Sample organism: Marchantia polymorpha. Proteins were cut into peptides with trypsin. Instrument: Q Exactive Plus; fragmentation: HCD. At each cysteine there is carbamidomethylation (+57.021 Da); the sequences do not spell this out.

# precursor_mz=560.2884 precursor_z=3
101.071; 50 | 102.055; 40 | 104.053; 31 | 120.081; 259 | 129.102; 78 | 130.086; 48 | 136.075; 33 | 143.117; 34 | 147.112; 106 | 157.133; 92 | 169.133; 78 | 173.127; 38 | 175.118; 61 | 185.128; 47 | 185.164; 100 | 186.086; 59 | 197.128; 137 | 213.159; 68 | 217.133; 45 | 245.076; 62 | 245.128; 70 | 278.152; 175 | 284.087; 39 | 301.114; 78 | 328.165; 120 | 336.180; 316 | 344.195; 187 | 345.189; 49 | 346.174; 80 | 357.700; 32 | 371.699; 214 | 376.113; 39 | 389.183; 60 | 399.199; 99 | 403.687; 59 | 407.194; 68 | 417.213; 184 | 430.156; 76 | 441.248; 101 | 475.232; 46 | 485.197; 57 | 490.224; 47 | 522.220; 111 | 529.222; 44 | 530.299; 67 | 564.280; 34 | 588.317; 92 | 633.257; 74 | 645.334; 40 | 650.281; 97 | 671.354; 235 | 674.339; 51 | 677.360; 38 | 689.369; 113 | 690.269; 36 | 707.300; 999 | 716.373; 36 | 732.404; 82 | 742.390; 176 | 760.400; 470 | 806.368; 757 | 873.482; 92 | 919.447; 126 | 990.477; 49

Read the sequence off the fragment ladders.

For precursor m/z 560.2884 and charge 3+: neutral mass 1677.843 Da.

y series, read from the C-terminus, beginning at water plus a proton (19.018):
y1 147.112: +128.094 = K
y2 278.152: +131.040 = M
y3 407.194: +129.042 = E
y4 522.220: +115.026 = D
y5 650.281: +128.061 = Q
y6 707.300: +57.019 = G
y7 806.368: +99.068 = V
y8 919.447: +113.079 = L/I
From the last y ion up to MH+: 759.40 = a gap, left open

b series, read from the N-terminus, starting from a proton (1.007):
b2 197.128: +196.121 = possibly P + V
b3 344.195: +147.067 = F
b4 441.248: +97.053 = P
b5 588.317: +147.069 = F
b6 689.369: +101.052 = T
b7 760.400: +71.031 = A
b8 873.482: +113.082 = L/I

So far the sequence reads {196.121}FPFTALVGQDEMK, with masses in place of the unread parts. I and L are not distinguished.

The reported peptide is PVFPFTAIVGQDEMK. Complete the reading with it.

PV accounts for the 196.121 gap (calc. 196.121).
Total: 1677.844 Da calculated, 1677.843 Da from the precursor.

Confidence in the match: 99%
Peak labels:
- 101.071: immonium Q
- 102.055: immonium E
- 104.053: immonium M
- 120.081: immonium F
- 129.102: y1-H2O
- 130.086: y1-NH3
- 147.112: y1
- 157.133: int(AI-CO)
- 169.133: a2
- 185.128: int(AI)
- 185.164: int(IV-CO)
- 186.086: int(GQ)
- 197.128: b2
- 213.159: int(IV)
- 217.133: int(FP-CO)
- 245.076: int(DE)
- 245.128: int(FP)
- 278.152: y2
- 301.114: int(GQD)
- 328.165: int(PFT-H2O)
- 344.195: b3
- 346.174: int(PFT)
- 376.113: int(DEM)
- 389.183: y3-H2O
- 403.687: y7²⁺
- 407.194: y3
- 417.213: int(PFTA)
- 430.156: int(GQDE)
- 441.248: b4
- 522.220: y4
- 530.299: int(PFTAI)
- 588.317: b5
- 633.257: y5-NH3
- 650.281: y5
- 671.354: b6-H2O
- 689.369: b6
- 690.269: y6-NH3
- 707.300: y6
- 732.404: a7
- 742.390: b7-H2O
- 760.400: b7
- 806.368: y7
- 873.482: b8
- 919.447: y8